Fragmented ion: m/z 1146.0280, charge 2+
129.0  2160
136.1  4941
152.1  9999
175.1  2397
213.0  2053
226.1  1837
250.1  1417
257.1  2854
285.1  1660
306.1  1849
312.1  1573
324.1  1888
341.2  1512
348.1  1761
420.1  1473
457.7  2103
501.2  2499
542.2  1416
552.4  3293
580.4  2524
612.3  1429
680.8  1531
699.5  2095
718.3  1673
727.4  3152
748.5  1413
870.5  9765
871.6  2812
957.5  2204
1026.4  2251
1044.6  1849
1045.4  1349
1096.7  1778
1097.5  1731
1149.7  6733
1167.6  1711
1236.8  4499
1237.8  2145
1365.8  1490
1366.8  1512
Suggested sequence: GAQADHFTESPLS(+79.97)PGSQVQVR
ID confidence: high, 90%
Other contenders: GAQADHFTES(+79.97)PLSPGSQVQVR - very low, 5%
Chemical formula: C94H148N29O36P; Theoretical neutral mass: 2290.0379 Da; Precursor mass error: +1.5 ppm; Explained intensity: 55%; Bonds covered: 9 of 20; Protein match: Alanyl-tRNA editing protein Aarsd1 (Aarsd1, Q3THG9); Protein positions: 76-96; Protein's organism: Mus musculus; Precursor neutral mass: 2290.041 Da; Order not shown by the fragments: G1-A2, A4-H6, T8-E9, P11-S13, P14-Q17, V18-V20
Peak identities (top candidate):
| m/z | ion |
|---|---|
| 129.0 | b2 |
| 175.1 | y1 |
| 257.1 | b3 |
| 501.2 | y4 |
| 552.4 | a6 |
| 580.4 | b6 |
| 612.3 | y5-NH3 |
| 699.5 | y6-NH3 or a7 |
| 727.4 | b7 |
| 870.5 | y8 |
| 871.6 | y8+i |
| 957.5 | b9 |
| 1026.4 | b10-H2O |
| 1044.6 | b10 |
| 1149.7 | y11-H3PO4 |
| 1236.8 | y12-H3PO4 |
| 1237.8 | y12-H3PO4+i |
| 1365.8 | y13-H3PO4 |
| 1366.8 | y13-H3PO4+i |

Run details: This sample is of Mus musculus origin. The instrument used was Orbitrap Fusion Lumos. Fragment m/z values are accurate only to about 0.5.